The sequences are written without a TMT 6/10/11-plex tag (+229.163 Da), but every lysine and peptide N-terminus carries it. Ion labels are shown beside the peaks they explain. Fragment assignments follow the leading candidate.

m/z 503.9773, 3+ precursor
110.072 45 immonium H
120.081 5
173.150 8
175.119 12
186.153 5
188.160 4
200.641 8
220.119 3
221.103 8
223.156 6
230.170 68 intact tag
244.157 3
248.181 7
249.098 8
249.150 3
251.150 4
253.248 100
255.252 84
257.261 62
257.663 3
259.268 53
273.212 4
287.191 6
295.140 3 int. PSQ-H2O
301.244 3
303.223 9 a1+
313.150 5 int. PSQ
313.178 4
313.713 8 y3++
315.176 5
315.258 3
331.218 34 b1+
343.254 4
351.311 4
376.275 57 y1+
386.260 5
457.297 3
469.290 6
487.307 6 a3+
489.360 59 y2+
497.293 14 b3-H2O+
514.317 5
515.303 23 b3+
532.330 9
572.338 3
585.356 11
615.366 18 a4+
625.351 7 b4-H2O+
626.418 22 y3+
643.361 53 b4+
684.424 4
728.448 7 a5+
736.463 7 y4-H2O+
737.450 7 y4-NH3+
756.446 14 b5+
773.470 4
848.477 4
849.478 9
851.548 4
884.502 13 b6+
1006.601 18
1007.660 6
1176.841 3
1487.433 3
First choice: TPSQLQHLK
Estimated probability: 0.99
Other contenders: none close
Modified residues: only the fixed ones | Calculated monoisotopic mass: 1508.9081 Da | Mass error: +1.3 ppm | Share of listed intensity explained: 48% | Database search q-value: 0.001 | Organism: Pisum sativum

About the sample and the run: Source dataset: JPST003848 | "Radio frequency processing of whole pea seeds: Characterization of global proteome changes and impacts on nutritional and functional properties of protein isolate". Sample source (organism): Lathyrus oleraceus subsp. oleraceus. Sample details: material: seed protein isolate. The enzyme used for digestion was trypsin. The spectra were recorded on Q Exactive.